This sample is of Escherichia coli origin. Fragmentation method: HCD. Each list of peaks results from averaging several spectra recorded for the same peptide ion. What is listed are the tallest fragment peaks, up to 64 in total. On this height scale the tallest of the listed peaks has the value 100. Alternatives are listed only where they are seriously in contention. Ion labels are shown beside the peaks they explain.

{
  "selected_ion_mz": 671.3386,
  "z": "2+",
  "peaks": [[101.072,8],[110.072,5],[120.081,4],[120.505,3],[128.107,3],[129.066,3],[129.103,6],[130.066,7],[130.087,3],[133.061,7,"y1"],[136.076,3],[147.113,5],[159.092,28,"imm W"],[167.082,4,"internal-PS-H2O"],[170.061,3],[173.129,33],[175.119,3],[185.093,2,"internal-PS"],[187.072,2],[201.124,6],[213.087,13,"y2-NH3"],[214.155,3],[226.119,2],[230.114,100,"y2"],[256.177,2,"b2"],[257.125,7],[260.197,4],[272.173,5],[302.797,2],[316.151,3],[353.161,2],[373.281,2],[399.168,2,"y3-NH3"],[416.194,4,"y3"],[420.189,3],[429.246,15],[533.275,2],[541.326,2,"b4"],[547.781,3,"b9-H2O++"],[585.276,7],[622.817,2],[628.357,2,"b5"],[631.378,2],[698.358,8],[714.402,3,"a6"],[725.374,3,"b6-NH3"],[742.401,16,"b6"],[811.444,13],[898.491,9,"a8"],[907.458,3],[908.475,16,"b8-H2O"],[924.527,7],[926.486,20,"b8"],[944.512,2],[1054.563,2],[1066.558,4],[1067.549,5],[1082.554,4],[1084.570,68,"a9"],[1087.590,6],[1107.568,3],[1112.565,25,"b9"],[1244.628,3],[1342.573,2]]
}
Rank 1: RVWVSNPSWPN
Assignment confidence: 99%
PTMs: none | Theoretical neutral mass: 1340.6626 Da | Intensity explained: 60% | Species: Escherichia coli